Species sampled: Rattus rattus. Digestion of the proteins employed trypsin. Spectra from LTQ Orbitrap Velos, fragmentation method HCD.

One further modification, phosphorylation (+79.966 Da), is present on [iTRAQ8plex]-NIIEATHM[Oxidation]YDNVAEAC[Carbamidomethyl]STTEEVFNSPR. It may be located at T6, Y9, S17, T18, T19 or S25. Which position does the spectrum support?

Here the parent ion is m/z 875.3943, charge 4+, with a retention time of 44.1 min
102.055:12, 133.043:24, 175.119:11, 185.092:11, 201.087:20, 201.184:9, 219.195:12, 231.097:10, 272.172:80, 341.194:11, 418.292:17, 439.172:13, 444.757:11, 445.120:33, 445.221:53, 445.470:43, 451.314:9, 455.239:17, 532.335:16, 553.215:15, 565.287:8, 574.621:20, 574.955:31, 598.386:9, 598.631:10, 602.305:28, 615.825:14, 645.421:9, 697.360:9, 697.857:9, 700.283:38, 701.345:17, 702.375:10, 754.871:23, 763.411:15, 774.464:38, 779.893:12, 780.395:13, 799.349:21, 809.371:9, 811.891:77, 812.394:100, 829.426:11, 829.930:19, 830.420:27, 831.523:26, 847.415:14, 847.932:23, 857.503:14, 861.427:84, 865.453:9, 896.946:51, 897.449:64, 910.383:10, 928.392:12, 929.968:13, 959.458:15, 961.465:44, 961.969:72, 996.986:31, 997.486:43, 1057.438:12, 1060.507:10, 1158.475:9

The modified residue is S25: [iTRAQ8plex]-NIIEATHM[Oxidation]YDNVAEAC[Carbamidomethyl]STTEEVFNS[Phospho]PR. Localization to S25 is in line with y4 at 553.215, y5 at 700.283 and y6 at 799.349; localization to T19 is not. The ions y4 at 553.215, y5 at 700.283 and y6 at 799.349 fit S25 and not T18. Ion(s) y4 at 553.215, y5 at 700.283 and y6 at 799.349: match for S25, no match for S17.

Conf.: 0.85
Close rivals: [iTRAQ8plex]-NIIEATH[Oxidation]MYDNVAEAC[Carbamidomethyl]STTEEVFNS[Phospho]PR (confidence 0.15)
What each peak is (top candidate): 102.055 is E immonium, 133.043 is C(cam) immonium, 175.119 is y1, 201.087 is internal EA, 231.097 is internal TE, 272.172 is y2, 341.194 is y3-H3PO4, 439.172 is y3, 455.239 is y4-H3PO4, 532.335 is b2, 553.215 is y4, 602.305 is y5-H3PO4, 615.825 is b8(2+), 645.421 is b3, 697.360 is b9(2+), 697.857 is b9(2+) 13C, 700.283 is y5, 754.871 is b10(2+), 774.464 is b4, 799.349 is y6, 811.891 is b11(2+), 812.394 is b11(2+) 13C, 830.420 is y7-H3PO4, 861.427 is b12(2+), 896.946 is b13(2+), 897.449 is b13(2+) 13C, 910.383 is y7-H2O, 928.392 is y7, 959.458 is y8-H3PO4, 961.465 is b14(2+), 961.969 is b14(2+) 13C, 996.986 is b15(2+), 997.486 is b15(2+) 13C, 1057.438 is y8, 1060.507 is y9-H3PO4, 1158.475 is y9